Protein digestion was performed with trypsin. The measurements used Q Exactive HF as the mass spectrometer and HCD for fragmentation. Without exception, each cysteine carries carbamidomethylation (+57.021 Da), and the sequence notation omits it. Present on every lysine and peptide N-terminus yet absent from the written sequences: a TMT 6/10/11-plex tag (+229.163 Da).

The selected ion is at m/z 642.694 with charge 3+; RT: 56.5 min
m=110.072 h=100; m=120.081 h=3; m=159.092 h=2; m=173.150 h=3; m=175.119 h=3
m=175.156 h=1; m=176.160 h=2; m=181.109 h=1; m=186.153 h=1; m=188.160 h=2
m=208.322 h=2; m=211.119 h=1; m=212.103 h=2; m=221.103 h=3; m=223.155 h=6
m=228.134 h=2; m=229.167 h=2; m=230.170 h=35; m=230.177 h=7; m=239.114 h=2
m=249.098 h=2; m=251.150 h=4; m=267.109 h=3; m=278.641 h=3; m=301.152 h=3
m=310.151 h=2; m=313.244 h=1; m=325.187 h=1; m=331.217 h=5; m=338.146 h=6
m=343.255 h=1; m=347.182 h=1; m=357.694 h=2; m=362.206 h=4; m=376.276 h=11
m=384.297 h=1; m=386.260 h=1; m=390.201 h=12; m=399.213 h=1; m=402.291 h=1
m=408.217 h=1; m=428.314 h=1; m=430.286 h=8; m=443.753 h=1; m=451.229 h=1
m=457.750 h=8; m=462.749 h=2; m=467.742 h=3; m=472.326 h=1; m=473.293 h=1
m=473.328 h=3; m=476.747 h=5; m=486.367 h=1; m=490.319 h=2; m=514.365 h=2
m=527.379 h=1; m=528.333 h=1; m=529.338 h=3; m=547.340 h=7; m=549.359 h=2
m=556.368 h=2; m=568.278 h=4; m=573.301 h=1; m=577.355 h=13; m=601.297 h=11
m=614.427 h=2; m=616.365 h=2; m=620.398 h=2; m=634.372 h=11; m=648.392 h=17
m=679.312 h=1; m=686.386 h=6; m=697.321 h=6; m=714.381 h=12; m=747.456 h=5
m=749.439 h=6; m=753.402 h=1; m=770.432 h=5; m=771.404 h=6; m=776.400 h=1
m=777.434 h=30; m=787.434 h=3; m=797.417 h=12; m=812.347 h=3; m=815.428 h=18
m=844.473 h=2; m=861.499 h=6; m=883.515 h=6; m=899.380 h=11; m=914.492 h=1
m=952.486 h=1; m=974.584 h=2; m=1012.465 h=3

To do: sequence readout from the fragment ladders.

Taking the precursor at m/z 642.694 with its charge of 3+, we get a neutral mass of 1925.060 Da.

From the C-terminus, the y series, with water plus one proton (19.018) as its origin:
y1 376.276: +357.258 = K(+229.16)
y2 490.319: +114.043 = N
y3 547.340: +57.021 = G
y4 634.372: +87.032 = S
y5 747.456: +113.084 = L/I
y6 861.499: +114.043 = N
y7 974.584: +113.085 = L/I
End of the y ladder to MH+: 951.48 = an unassigned stretch

Beginning at a proton (1.007), read the b ions from the N-terminus:
b1 390.201: +389.194 = C(+57.02) with the terminal +229.16
b3 601.297: +211.096 = maybe N + P; order not shown
b4 714.381: +113.084 = L/I
b5 815.428: +101.047 = T
b6 952.486: +137.058 = H

These steps get as far as C<gap 211.096>LTHLNLSGNK, leaving the gaps open. Read L as L or I.

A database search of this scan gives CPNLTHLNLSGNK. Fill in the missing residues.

PN accounts for the 211.096 gap (calc. 211.096).
Whole peptide: calculated 1925.056 Da, measured 1925.060.

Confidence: 0.99
Ion assignments: y1 at 376.28; y2 at 490.32; y3 at 547.34; y4 at 634.37; y5 at 747.46; y6 at 861.50; y7 at 974.58; b1 at 390.20; b3 at 601.30; b4 at 714.38; b5 at 815.43; b6 at 952.49; b6^2 at 476.75; y2-17 at 473.29; y4-18 at 616.37; y6-17 at 844.47; b5-18 at 797.42; b6-18^2 at 467.74; a1 at 362.21; a3 at 573.30; a4 at 686.39; a5 at 787.43; internal TH-28 at 211.12; internal PN at 212.10; internal TH-18 at 221.10; internal HL-28 at 223.16; internal NL at 228.13; internal TH at 239.11; internal HL at 251.15; internal PNL at 325.19; imm(H) at 110.07; tag ion at 230.17